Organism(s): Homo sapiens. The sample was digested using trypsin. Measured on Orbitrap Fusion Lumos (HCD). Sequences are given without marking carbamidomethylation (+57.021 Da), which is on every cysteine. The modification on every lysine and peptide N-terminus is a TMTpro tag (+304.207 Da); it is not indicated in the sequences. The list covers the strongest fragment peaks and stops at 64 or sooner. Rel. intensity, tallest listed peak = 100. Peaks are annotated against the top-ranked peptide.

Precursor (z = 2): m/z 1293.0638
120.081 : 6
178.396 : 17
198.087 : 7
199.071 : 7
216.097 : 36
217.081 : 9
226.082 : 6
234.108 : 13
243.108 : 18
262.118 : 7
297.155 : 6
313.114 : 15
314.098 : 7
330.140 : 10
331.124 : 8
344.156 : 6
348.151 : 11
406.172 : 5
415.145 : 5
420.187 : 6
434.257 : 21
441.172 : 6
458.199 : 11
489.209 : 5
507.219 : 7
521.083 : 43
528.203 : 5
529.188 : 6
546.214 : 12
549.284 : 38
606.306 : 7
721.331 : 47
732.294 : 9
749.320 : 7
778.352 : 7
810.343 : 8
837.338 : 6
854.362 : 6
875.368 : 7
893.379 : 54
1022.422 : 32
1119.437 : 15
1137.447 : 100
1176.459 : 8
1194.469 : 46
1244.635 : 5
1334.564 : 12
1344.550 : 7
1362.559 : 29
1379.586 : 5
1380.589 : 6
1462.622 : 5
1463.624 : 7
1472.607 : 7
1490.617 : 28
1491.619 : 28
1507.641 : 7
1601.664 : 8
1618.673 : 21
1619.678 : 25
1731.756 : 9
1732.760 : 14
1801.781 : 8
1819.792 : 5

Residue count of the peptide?
A total of 22 residues.

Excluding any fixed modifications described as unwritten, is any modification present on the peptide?
Negative.

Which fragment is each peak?
y2 at 234.108, y3 at 348.151, y8 at 854.362, b1 at 434.257, b2 at 549.284, b3 at 606.306, b4 at 721.331, b5 at 778.352, b6 at 893.379, b7 at 1022.422, b8 at 1137.447, b9 at 1194.469, b11 at 1362.559, b12 at 1490.617, b13 at 1618.673, b14 at 1731.756, y2-H2O at 216.097, y2-NH3 at 217.081, y3-H2O at 330.140, y3-NH3 at 331.124, y5-NH3 at 546.214, y7-H2O at 749.320, y8-NH3 at 837.338, b6-H2O at 875.368, b8-H2O at 1119.437, b9-H2O at 1176.459, b11-H2O at 1344.550, b12-H2O at 1472.607, b15-NH3 at 1801.781, a11 at 1334.564, a12 at 1462.622, internal-NQ at 243.108, internal-FN at 262.118, internal-PAQ at 297.155, internal-TNQ at 344.156, internal-SGFN at 406.172, internal-GFNT at 420.187, internal-NTNQ at 458.199, imm. F at 120.081, a12 isotope at 1463.624, b12 isotope at 1491.619, b13 isotope at 1619.678, b14 isotope at 1732.760

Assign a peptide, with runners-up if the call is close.
- EDGDGDEDGPAQQLSGFNTNQS | 99%

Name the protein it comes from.
Rho GTPase-activating protein 45 (ARHGAP45, Q92619), residues 1084 to 1105.

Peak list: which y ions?
y2, y3 and y8.

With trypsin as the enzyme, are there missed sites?
None present.